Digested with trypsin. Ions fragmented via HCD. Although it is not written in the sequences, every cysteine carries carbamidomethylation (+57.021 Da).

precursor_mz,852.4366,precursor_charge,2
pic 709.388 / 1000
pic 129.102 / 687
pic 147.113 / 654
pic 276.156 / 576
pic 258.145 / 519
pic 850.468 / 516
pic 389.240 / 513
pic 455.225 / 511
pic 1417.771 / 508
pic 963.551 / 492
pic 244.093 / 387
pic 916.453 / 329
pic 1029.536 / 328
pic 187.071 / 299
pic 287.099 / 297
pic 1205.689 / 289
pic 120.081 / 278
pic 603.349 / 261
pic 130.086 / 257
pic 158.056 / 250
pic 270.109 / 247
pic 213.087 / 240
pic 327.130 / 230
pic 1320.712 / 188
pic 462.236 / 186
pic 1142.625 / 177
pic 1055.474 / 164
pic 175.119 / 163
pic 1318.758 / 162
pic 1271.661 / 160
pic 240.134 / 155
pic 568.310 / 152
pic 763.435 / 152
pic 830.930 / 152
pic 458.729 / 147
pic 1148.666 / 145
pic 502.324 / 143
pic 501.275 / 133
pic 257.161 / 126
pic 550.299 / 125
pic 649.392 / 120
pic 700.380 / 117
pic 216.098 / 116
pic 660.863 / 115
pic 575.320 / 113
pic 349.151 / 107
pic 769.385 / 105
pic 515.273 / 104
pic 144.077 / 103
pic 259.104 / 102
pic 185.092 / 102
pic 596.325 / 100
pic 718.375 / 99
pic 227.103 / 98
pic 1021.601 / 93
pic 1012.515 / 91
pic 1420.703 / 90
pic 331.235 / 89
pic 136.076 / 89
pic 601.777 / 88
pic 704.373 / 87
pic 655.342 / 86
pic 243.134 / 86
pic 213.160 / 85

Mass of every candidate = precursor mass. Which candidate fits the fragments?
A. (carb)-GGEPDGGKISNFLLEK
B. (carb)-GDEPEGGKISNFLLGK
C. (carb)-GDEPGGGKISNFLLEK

Result: A, (carb)-GGEPDGGKISNFLLEK.

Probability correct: 99%
Peaks accounted for: 147.113: y1; 276.156: y2; 389.240: y3; 502.324: y4; 649.392: y5; 763.435: y6; 850.468: y7; 963.551: y8; 1148.666: y10; 1205.689: y11; 603.349: y11 2+; 1320.712: y12; 660.863: y12 2+; 1417.771: y13; 709.388: y13 2+; 158.056: b2; 287.099: b3; 1055.474: b11; 601.777: b12 2+; 129.102: y1-H2O; 130.086: y1-NH3; 258.145: y2-H2O; 700.380: y13-H2O 2+; 259.104: a3; 185.092: int. PD-CO; 187.071: int. GE; 213.087: int. PD; 227.103: int. EP; 243.134: int. LE; 270.109: int. PDG; 327.130: int. PDGG; 349.151: int. SNF; 455.225: int. PDGGK; 462.236: int. ISNF; 568.310: int. PDGGKI; 120.081: Imm-F